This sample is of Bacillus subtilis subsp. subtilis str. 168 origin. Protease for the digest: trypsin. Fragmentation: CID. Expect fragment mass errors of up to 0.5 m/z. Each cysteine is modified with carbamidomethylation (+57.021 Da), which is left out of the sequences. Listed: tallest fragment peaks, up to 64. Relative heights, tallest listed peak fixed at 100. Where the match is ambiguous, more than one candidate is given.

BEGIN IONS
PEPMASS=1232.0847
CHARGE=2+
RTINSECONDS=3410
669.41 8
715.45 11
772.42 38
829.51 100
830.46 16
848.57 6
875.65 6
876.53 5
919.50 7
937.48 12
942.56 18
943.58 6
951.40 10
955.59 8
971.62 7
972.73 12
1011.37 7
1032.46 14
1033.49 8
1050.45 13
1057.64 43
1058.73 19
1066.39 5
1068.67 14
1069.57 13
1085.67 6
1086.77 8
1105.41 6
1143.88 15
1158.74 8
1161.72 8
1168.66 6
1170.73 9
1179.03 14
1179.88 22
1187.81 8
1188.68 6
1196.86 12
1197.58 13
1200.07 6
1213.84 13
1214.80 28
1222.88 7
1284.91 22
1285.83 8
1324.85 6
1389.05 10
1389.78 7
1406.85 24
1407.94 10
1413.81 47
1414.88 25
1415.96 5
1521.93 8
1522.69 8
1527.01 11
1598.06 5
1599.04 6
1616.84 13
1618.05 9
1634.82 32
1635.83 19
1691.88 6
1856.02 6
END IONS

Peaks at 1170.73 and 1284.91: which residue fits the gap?
A gap of 114.18 fits asparagine (N), residue mass 114.04.

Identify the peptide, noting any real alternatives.
EDVTYEEAIENIDIGGPGMLRAA (prob. 0.99)

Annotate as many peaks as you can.
829.51 y9, 1413.81 y14, 1057.64 y11, 772.42 y8, 1634.82 b14, 1414.88 y14 iso1, 1406.85 b12, 1284.91 y13, 1635.83 b14 iso1, 1058.73 y11 iso1, 942.56 y10, 830.46 y9 iso1, 1032.46 b9-H2O, 1050.45 b9, 1616.84 b14-H2O, 937.48 b8, 715.45 y7, 1527.01 y15, 1407.94 b12 iso1, 1170.73 y12, 1161.72 b10-H2O, 1521.93 b13, 1033.49 b9-H2O iso1, 1158.74 y22-H2O++, 1285.83 y13 iso1, 1187.81 b22++, 1389.78 b12-NH3, 919.50 b8-H2O, 1599.04 y16 iso1, 1691.88 b15, 943.58 y10 iso1, 1856.02 y18, 848.57 b7-H2O, 1598.06 y16

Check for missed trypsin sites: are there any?
1 in total, after R21.

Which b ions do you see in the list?
b8, b9, b12, b13, b14, b15 and b22.

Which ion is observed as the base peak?
The signal at m/z 829.51 corresponds to y9, namely the last 9 residues (GGPGMLRAA), charge 1+.